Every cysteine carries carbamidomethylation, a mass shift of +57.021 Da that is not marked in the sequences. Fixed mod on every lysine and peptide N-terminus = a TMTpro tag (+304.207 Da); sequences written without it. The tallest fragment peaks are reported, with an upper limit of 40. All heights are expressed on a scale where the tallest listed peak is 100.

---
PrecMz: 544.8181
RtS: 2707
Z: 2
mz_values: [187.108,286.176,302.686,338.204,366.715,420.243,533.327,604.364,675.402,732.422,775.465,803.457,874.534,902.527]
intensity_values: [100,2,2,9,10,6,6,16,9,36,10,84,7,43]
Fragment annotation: 187.108 = y(2); 286.176 = y(3); 420.243 = b(1); 533.327 = b(2); 604.364 = b(3); 675.402 = b(4); 732.422 = b(5); 803.457 = b(6); 902.527 = b(7); 775.465 = a(6); 874.534 = a(7)
Proposed sequence: DLAAGAVPA (99%)
Mods: only the fixed ones
Chemical formula: C42[13C]7H82N10[15N]2O15
Intensity explained: 94%
Backbone bonds with an ion: 7 of 8
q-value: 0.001
Protein match: Microtubule-associated protein 1A (Map1a, Q9QYR6)
Precursor neutral mass: 1087.622 Da
Specificity: one end was not made by the enzyme
Order not fixed by the main ion series: P8-A9

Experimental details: In terms of species, the sample is from Mus musculus. Sample conditions: extract: streptavidin-enriched biotinylated proteins; fraction: fraction 3. The peptides result from digestion with trypsin. Note that fragmentation was by HCD.